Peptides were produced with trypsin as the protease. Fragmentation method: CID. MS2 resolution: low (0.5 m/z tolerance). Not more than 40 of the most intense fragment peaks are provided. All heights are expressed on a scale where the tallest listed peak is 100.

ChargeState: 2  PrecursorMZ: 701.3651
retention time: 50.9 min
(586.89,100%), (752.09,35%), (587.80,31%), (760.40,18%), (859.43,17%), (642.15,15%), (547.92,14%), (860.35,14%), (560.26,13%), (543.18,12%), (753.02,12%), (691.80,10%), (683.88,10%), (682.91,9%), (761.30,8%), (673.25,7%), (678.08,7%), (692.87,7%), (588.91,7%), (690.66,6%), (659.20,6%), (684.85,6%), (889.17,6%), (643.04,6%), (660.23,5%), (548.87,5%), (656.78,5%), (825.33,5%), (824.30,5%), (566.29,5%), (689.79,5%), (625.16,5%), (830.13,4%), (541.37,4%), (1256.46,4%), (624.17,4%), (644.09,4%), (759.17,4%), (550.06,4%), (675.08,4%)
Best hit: DVNDVVSLGQEVK (prob. 90%)
PTMs: none; Precursor mass error: +0.7 ppm; Matched intensity: 26%; Residues whose order the peaks leave open: D1-V5, G9-K13
Peaks accounted for: b5 = 543.18 | y5 = 560.26 | b6-H2O = 624.17 | b6-NH3 = 625.16 | b6 = 642.15 | b6 M+1 = 643.04 | y6 = 673.25 | y7 = 760.40 | y7 M+1 = 761.30 | b8-H2O = 824.30 | b8-NH3 = 825.33 | y8 = 859.43